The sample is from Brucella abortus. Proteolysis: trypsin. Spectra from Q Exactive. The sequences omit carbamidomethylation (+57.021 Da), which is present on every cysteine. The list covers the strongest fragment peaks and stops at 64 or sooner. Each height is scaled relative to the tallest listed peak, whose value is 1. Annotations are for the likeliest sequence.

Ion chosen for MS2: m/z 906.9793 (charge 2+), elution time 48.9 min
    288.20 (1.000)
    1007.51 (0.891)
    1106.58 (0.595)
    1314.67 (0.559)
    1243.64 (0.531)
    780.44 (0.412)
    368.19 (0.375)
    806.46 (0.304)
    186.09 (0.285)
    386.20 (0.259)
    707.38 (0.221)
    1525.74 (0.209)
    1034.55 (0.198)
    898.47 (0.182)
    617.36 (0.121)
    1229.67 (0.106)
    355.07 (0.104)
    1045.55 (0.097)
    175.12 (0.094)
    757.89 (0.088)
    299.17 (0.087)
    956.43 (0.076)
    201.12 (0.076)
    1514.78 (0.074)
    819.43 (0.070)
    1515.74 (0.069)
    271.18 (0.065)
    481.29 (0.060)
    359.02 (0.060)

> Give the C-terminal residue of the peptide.
Arginine, symbol R.

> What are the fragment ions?
y1 = 175.12; y2 = 288.20; y5 = 617.36; y7 = 819.43; y9 = 1007.51; y10 = 1106.58; y11 = 1243.64; y12 = 1314.67; y14 = 1514.78; y14++ = 757.89; b2 = 186.09; b3 = 299.17; b4 = 386.20; b7 = 707.38; b8 = 806.46; b15 = 1525.74; b4-H2O = 368.19; b5-H2O = 481.29; a3 = 271.18; precursor-NH3++ = 898.47; IS internal = 201.12

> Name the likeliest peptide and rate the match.
ANISIAHVTSSDTIDLR (99%)
Further peaks fit a co-eluting peptide: WLEGVIAHQPPPAVSGR (2+, m/z 907.49): y8 = 780.44; b9 = 1034.55; y10 = 1045.55; y12 = 1229.67